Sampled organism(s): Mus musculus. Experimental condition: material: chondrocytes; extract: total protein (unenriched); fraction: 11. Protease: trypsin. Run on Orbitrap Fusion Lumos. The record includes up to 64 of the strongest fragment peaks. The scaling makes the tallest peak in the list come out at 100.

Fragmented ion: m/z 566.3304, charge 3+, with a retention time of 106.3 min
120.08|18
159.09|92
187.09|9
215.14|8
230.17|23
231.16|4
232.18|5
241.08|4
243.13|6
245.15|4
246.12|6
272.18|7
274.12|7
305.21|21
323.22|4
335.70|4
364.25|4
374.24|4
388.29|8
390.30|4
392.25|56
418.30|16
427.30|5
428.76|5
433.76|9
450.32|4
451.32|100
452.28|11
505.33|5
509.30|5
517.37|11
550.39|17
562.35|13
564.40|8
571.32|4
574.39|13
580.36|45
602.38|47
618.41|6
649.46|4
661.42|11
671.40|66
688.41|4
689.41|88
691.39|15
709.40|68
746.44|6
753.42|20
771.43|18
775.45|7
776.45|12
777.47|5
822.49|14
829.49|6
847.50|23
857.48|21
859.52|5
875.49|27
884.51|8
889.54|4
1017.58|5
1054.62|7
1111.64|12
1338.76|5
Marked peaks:
y1 +K[TMTpro]: 451.32
y2 +E: 580.36
y3 +E: 709.40
y4 +I: 822.49
b1 +[TMTpro]-S: 392.25
b3 +PL: 602.38
b4 +S: 689.41
b5 +W: 875.49
y2-H2O: 562.35
y3-H2O: 691.39
b4-H2O: 671.40
b5-H2O: 857.48
a1: 364.25
a3: 574.39
a4: 661.42
a5: 847.50
int(IE-CO): 215.14
int(IE): 243.13
int(SW-CO): 246.12
int(SW): 274.12
imm W: 159.09
whole tag: 305.21
Call: [TMTpro]-SPLSWIEEK[TMTpro]
Match probability: 99%
Mods: a TMTpro tag on the N-terminus and a TMTpro tag on K9; Molecular formula: C66[13C]14H127N13[15N]4O22; From protein: Biliverdin reductase A (Blvra, Q9CY64); Taxon: Mus musculus